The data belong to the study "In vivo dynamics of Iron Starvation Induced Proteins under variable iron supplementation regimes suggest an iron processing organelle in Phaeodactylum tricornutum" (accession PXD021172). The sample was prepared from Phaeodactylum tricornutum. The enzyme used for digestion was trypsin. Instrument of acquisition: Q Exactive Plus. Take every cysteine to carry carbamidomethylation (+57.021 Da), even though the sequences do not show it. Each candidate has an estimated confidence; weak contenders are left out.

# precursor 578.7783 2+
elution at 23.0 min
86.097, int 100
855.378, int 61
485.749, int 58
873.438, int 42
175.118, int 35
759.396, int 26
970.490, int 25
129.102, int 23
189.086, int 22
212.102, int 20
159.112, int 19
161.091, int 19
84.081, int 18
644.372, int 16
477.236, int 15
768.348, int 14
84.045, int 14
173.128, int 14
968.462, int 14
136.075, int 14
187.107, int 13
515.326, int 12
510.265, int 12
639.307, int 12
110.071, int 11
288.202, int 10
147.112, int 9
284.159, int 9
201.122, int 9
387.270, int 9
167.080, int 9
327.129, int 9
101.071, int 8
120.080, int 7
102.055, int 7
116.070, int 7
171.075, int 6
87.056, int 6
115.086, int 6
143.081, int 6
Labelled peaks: y1 +R at 175.118, y4 +YAT at 510.265, y5 +E at 639.307, y6 +E at 768.348, y7 +S at 855.378, y8 +I at 968.462, b2 +TS at 189.086, b2-H2O at 171.075, b3-H2O at 284.159, a2 at 161.091, int. SI-CO at 173.128, int. SI at 201.122, imm E-H2O at 84.045, imm L/I at 86.097, imm E at 102.055, imm Y at 136.075
Rank 1: TSISEEYATR
Confidence: high, 99%
Formula: C48H77N13O20
Error: +1.1 ppm
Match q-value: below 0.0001
Measured neutral mass: 1155.542 Da
Order not fixed by the main ion series: T1-S2, Y7-T9
Probably mixed in: VSPNDEQVIR (2+, m/z 578.80): b2 at 187.107, y2 at 288.202, y3 at 387.270, y4 at 515.326, y5 at 644.372, y6 at 759.396, y7 at 873.438, y8 at 970.490